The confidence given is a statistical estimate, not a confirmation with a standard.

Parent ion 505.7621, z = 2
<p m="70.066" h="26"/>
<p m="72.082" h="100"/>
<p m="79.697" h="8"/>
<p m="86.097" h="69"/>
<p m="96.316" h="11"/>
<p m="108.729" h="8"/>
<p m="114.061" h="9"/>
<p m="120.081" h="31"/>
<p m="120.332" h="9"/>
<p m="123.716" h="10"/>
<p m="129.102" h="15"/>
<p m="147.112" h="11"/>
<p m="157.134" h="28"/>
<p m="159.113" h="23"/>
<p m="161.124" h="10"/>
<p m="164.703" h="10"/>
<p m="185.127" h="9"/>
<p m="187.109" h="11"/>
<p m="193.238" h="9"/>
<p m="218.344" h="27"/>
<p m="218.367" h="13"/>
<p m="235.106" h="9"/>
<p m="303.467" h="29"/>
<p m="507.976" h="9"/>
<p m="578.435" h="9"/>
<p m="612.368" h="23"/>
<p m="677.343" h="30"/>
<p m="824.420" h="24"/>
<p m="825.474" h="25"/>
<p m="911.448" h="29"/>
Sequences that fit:
1. VSFSINSEK (confidence 0.98)
PTMs: none
Mass error: +1.6 ppm
Observed mass: 1009.510 Da
Order not shown by the fragments: S4-E8
Marked peaks:
  147.112 y1
  677.343 y6
  824.420 y7
  911.448 y8
  187.109 b2
  129.102 y1-H2O
  159.113 a2
  235.106 int. SF
  72.082 imm(V)
  86.097 imm(L/I)
  120.081 imm(F)

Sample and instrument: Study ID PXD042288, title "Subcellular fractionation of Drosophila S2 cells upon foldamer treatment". The sample material stems from Drosophila melanogaster. Experimental condition: material: cultured cells; medium: Schneider's Drosophila medium; time: 48 h. The protein sample was treated with trypsin for digestion. The mass spectrometer used was Q Exactive HF, with HCD as the fragmentation method.